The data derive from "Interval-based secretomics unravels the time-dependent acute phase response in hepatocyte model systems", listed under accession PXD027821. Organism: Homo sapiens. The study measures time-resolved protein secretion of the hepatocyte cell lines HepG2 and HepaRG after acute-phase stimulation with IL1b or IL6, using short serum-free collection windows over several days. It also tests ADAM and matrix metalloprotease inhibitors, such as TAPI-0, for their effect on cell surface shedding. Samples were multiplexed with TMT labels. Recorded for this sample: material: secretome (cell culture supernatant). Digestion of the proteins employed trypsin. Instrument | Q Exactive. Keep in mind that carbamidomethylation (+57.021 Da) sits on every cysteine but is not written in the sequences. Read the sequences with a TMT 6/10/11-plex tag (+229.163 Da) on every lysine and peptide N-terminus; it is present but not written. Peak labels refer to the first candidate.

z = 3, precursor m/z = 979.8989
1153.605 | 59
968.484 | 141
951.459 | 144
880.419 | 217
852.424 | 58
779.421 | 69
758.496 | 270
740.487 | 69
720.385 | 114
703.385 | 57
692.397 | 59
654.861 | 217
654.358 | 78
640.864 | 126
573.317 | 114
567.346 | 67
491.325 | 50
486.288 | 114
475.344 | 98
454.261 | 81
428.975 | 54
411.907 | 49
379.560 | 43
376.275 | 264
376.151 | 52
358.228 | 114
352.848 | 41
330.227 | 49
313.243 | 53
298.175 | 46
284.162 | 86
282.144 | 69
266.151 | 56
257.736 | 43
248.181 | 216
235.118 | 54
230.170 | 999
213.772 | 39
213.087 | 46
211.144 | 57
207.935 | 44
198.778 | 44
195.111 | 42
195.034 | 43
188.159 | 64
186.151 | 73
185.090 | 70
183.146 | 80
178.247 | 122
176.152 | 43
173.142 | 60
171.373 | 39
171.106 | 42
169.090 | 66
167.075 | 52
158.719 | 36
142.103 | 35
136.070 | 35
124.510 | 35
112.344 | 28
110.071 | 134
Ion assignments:
376.275  y1
475.344  y2
758.496  y5
358.228  b1
486.288  b2
573.317  b3
720.385  b4
880.419  b5
951.459  b6
654.861  b7++
703.385  b8++
740.487  y5-H2O
852.424  a5
266.151  int SPV-H2O
282.144  int PPS
284.162  int SPV
298.175  int SPL
230.170  whole tag
Assignment: QQSFCAKPPPSPLSPVPSVVK 0.99
Mods: only the fixed ones
Elemental formula: C126[13C]12H224N29[15N]3O35S
Calculated mass: 2936.6766 Da
Explained intensity: 53%
Bond coverage: 11 of 20
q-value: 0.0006
Observed mass: 2936.675 Da
Residues the ladder does not order: P9-V16, P17-V19